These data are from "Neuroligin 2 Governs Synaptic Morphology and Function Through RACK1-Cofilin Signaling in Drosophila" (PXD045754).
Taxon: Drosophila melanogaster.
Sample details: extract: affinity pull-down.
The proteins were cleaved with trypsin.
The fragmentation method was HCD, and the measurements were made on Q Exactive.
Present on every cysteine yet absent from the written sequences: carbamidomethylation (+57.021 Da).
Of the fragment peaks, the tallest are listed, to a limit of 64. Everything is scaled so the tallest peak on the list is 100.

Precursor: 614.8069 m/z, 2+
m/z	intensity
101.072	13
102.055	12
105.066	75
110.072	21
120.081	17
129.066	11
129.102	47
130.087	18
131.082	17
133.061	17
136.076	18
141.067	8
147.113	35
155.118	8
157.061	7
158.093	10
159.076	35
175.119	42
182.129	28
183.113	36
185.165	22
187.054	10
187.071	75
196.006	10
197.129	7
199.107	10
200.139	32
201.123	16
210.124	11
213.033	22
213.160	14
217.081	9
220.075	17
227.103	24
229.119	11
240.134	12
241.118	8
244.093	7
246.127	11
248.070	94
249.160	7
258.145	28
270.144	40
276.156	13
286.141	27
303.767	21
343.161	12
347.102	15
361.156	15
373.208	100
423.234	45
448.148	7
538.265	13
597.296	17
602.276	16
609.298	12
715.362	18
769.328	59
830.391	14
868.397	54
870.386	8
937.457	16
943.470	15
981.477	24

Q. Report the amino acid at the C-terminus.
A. K, lysine.

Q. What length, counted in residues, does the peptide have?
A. It has 12 residues.

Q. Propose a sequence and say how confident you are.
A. DAVLDLGGDPEK
Match confidence: 99%

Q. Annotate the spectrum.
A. {"Imm-E": 102.06, "y1-H2O": 129.10, "y1-NH3": 130.09, "y1": 147.11, "a2": 159.08, "b2": 187.07, "a3": 258.15, "y2": 276.16, "b3": 286.14, "internal-DLGG": 343.16, "y3": 373.21, "y6": 602.28, "y7": 715.36, "y8": 830.39, "y9": 943.47}
Likely also present: SCLVCADTFR [z=2] - y1 175.12, b2 248.07, b3 361.16, y3 423.23, y4 538.27, y5 609.30, y6 769.33, y7 868.40, y8 981.48